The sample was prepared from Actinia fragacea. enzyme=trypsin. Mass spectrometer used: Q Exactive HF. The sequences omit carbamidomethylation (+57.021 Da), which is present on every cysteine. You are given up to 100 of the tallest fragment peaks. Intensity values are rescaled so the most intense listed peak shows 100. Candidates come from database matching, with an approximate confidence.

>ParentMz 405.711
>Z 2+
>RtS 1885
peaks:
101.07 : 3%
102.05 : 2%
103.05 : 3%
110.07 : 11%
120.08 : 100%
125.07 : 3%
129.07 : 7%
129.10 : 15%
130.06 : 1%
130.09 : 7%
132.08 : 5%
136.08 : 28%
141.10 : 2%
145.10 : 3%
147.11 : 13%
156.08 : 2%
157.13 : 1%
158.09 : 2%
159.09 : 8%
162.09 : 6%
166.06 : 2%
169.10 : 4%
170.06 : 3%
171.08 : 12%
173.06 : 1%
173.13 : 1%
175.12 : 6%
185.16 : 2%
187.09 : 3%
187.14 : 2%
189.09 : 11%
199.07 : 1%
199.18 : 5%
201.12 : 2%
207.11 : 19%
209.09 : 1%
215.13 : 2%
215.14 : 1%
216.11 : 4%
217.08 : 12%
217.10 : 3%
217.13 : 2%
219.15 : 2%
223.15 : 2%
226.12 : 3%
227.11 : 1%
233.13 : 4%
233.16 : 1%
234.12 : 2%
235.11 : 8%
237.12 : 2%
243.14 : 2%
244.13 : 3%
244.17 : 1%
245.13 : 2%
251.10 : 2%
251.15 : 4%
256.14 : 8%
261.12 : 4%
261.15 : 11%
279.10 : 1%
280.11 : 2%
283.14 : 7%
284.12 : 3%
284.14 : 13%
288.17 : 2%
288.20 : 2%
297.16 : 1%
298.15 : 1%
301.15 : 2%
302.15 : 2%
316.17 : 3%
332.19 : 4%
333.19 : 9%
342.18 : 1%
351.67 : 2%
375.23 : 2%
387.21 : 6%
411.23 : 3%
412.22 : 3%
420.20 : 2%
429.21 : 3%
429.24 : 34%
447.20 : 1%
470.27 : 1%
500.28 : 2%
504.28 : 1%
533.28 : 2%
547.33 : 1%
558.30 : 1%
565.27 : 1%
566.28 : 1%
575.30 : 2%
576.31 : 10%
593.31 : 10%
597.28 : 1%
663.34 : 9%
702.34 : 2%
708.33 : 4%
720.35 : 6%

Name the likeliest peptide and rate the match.
FSFPANK
P(correct): 99%

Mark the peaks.
m/z 120.08: immonium F
m/z 129.10: y1-H2O
m/z 130.09: y1-NH3
m/z 141.10: internal PA-CO
m/z 147.11: y1
m/z 169.10: internal PA
m/z 207.11: a2
m/z 215.13: y4++
m/z 217.10: b2-H2O
m/z 217.13: internal FP-CO
m/z 235.11: b2
m/z 243.14: y2-H2O
m/z 244.13: y2-NH3
m/z 245.13: internal FP
m/z 261.15: y2
m/z 283.14: internal PAN
m/z 316.17: internal FPA
m/z 332.19: y3
m/z 411.23: y4-H2O
m/z 412.22: y4-NH3
m/z 429.24: y4
m/z 576.31: y5
m/z 663.34: y6

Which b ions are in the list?
b2.

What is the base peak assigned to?
m/z 120.08 = immonium F; the immonium ion of phenylalanine.

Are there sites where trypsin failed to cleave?
None present.

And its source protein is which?
Major vault protein (LOC116290889, A0A6P8HMK9, Actinia tenebrosa), residues 643 to 649.